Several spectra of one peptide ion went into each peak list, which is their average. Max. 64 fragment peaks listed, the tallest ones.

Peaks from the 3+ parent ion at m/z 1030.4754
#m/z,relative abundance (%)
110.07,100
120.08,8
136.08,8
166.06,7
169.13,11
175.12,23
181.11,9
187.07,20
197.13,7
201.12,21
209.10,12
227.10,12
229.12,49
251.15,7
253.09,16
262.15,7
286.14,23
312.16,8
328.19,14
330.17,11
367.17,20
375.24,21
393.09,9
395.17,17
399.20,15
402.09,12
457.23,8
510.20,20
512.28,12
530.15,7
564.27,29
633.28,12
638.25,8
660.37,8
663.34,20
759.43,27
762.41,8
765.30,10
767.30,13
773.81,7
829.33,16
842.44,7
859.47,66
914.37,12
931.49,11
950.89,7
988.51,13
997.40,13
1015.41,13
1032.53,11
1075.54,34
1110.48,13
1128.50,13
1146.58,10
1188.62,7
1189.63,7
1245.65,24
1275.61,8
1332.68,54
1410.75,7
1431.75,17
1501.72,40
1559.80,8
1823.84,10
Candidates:
  GEAHDQEFTIHC(hex)QVSGLSEPVVGTGSSR (prob. 99%)
Mods: a hexose on C12
Elemental formula: C128H201N37O50S
Bond coverage: 22 of 27
Protein: Ribonuclease 3 (rnc, P0A7Y0)
Protein's organism: Escherichia coli
Explained peaks: immonium H = 110.07, immonium F = 120.08, internal PV-CO = 169.13, y1 = 175.12, internal AH-CO = 181.11, b2 = 187.07, internal PV = 197.13, internal LS = 201.12, internal AH = 209.10, internal EP = 227.10, internal IH = 251.15, internal HD = 253.09, y2 = 262.15, internal LSE-H2O = 312.16, internal LSE = 330.17, a4 = 367.17, b4 = 395.17, b5 = 510.20, y6 = 564.27, b11++ = 633.28, b6 = 638.25, y7 = 663.34, y8 = 762.41, b7 = 767.30, y9-NH3 = 842.44, y9 = 859.47, b8 = 914.37, y10 = 988.51, b9-H2O = 997.40, b9 = 1015.41, y11 = 1075.54, b10-H2O = 1110.48, b10 = 1128.50, y12 = 1188.62, y12 isotope = 1189.63, y13 = 1245.65, y14 = 1332.68, y15 = 1431.75, y16 = 1559.80

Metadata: The biological source of the sample is Escherichia coli. Which fragmentation method? HCD.